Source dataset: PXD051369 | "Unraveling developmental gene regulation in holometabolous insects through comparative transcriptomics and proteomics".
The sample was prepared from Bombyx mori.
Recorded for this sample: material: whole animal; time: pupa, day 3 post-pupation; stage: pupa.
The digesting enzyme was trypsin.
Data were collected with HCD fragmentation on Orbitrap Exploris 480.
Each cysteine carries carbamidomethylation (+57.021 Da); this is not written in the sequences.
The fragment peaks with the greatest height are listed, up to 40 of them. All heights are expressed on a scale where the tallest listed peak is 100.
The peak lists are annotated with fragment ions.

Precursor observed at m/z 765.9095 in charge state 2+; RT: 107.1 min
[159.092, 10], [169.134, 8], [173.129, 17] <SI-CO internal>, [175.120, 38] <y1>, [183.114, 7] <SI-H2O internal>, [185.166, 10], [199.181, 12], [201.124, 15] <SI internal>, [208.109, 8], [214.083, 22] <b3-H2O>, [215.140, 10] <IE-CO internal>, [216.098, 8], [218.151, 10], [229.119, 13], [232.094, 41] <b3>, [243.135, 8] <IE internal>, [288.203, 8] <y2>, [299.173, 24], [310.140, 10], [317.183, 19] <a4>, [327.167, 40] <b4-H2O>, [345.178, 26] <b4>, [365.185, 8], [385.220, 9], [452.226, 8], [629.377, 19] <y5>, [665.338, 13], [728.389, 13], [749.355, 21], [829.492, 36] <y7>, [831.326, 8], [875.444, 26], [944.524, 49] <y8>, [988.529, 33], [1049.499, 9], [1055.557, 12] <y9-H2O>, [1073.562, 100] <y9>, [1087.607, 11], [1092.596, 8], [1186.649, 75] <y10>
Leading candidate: SGSIIEDTVNNLIR
How sure: very high
Close rivals: none found
Chemical formula: C64H111N19O24
Theoretical neutral mass: 1529.8049 Da
Precursor mass error: -0.3 ppm
Bond coverage: 8 of 13
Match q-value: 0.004
Stretches of unproven order: S1-S3, T8-V9, N10-L12